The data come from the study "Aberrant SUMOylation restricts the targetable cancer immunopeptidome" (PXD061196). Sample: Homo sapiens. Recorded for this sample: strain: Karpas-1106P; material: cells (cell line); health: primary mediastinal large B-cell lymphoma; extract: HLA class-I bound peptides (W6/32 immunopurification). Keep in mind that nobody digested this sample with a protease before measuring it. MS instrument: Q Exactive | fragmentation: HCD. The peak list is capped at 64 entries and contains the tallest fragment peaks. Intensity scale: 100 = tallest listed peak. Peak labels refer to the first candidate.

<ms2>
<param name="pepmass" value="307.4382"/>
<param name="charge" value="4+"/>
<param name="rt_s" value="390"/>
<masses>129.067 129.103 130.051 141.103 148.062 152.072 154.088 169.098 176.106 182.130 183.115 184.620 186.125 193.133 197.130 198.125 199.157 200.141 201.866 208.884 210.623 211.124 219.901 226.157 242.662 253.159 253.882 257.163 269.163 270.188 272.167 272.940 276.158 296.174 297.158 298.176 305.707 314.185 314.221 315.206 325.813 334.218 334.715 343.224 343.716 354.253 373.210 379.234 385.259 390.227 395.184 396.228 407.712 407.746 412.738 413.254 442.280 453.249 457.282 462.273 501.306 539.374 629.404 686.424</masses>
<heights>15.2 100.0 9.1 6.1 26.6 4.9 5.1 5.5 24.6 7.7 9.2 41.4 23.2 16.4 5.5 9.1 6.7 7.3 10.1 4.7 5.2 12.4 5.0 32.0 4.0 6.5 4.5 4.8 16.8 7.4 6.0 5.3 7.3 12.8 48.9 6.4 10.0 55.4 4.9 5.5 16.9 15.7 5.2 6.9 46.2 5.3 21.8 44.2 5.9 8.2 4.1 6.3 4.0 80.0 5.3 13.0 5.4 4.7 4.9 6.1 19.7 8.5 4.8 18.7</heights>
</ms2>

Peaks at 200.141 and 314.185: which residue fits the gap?
The difference is 114.044, which corresponds to asparagine (N), residue mass 114.043.

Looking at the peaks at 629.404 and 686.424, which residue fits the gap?
The spacing of 57.020 matches glycine (G), whose residue mass is 57.021.

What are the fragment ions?
y8^2+ at 407.746; b3 at 314.185; b3-17 at 297.158; y6^2+ at 343.716; y7^2+ at 379.234; internal-KP at 226.157; y1 at 148.062; internal-GK at 186.125; y3 at 373.210; y4 at 501.306; y6 at 686.424; internal-GA at 129.067; b4 at 413.254; b3-18 at 296.174; b2-17 at 183.115; b4-18^2+ at 198.125; y1-18 at 130.051; b2-18 at 182.130; y2 at 276.158; b2 at 200.141; y7^3+ at 253.159; b4-17 at 396.228; y8^3+ at 272.167; a4 at 385.259; y5^2+ at 315.206; internal-KKP at 354.253; y6-18^2+ at 334.715; internal-GKK at 314.221; y9^2+ at 457.282; internal-AGK at 257.163; y5 at 629.404; b5-17 at 453.249

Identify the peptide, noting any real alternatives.
KANVGAGKKPKE
Posterior probability: 99%

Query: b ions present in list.
b2, b3 and b4.

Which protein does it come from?
Small ribosomal subunit protein eS24 (RPS24, P62847), residues 122 to 133.

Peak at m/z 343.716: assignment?
m/z 343.716, ion y6^2+, the last 6 residues (GKKPKE), charge 2+.

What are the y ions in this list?
y1, y2, y3, y4, y5, y6, y7, y8 and y9.